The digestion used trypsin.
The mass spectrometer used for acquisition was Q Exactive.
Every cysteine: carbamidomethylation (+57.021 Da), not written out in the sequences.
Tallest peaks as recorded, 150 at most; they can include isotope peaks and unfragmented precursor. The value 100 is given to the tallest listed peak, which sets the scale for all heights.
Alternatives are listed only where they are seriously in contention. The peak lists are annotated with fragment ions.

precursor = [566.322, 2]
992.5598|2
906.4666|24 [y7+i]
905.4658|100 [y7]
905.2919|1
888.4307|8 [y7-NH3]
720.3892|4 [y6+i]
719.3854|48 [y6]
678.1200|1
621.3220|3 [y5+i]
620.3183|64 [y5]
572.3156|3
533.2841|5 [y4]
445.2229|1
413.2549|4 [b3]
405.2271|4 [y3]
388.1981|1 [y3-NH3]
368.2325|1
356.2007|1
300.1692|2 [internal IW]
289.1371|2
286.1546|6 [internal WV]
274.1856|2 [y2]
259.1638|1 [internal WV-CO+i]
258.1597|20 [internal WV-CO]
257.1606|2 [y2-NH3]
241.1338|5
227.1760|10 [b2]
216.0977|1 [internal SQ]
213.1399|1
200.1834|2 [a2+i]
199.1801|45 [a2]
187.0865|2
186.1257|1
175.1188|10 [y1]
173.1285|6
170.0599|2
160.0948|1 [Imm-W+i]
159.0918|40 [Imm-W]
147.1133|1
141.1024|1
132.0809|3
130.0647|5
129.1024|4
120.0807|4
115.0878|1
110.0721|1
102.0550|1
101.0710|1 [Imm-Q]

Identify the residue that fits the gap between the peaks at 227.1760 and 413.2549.
gap=186.0789; residue=tryptophan (W); residue mass=186.0793

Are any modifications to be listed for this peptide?
No, none to report.

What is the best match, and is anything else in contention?
LIWVSQMVR (almost certain, 99%)

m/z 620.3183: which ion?
The signal at m/z 620.3183 is annotated y5: the last 5 residues (SQMVR), charge 1+.

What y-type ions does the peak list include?
y1, y2, y3, y4, y5, y6 and y7.